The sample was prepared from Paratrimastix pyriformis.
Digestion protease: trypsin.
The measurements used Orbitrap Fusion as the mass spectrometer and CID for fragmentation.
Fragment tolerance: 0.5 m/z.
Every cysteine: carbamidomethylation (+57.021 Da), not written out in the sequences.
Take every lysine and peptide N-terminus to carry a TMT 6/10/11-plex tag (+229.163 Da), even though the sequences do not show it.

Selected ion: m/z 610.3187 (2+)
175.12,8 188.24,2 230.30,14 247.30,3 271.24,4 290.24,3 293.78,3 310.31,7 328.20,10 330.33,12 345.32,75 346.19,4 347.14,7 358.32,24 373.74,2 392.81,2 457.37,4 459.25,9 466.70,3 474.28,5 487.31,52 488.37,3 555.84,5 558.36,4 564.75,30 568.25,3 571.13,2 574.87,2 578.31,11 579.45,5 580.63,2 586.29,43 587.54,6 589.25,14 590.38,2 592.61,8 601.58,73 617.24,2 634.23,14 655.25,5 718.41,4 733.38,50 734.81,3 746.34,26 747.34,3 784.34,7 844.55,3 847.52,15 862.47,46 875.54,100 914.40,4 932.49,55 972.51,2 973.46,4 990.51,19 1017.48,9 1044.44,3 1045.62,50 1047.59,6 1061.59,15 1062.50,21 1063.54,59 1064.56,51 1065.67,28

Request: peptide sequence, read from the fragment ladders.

The uncharged mass of the precursor at m/z 610.3187 (2+) is 1218.623 Da.

Start at 19.018 (water plus a proton) and follow the y series from the C-terminus:
y1 175.12: +156.10 = R
y3 345.32: +170.20 = a gap that may be A + V, or G + L/I (this step gives no order)
y4 474.28: +128.96 = E
y5 634.23: +159.95 = C(+57.02)
y6 733.38: +99.15 = V
y7 862.47: +129.09 = E
End of the y ladder to MH+: 357.16 = Q with the terminal +229.16

b series, N-terminal end first, starting from the mass of a proton (1.007):
b1 358.32: +357.31 = Q with the terminal +229.16
b2 487.31: +128.99 = E
b3 586.29: +98.98 = V
b4 746.34: +160.05 = C(+57.02)
b5 875.54: +129.20 = E
b6 932.49: +56.95 = G
b7 1045.62: +113.13 = L/I
Step from the final b ion to the whole peptide (MH+ - H2O): 156.00 = R

The assignment is QEVCEGLR, and calculation gives its mass as 1218.623 Da. The mass differences alone cannot distinguish L from I.

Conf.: 0.99
Matched peaks: 175.12 (y1), 271.24 (y2-17), 328.20 (y3-17), 330.33 (a1), 345.32 (y3), 358.32 (b1), 457.37 (y4-17), 459.25 (a2), 474.28 (y4), 487.31 (b2), 488.37 (b2 isotope), 558.36 (a3), 586.29 (b3), 601.58 (prec-18^2), 617.24 (y5-17), 634.23 (y5), 718.41 (a4), 733.38 (y6), 746.34 (b4), 747.34 (b4 isotope), 847.52 (a5), 862.47 (y7), 875.54 (b5), 914.40 (b6-18), 932.49 (b6), 1045.62 (b7)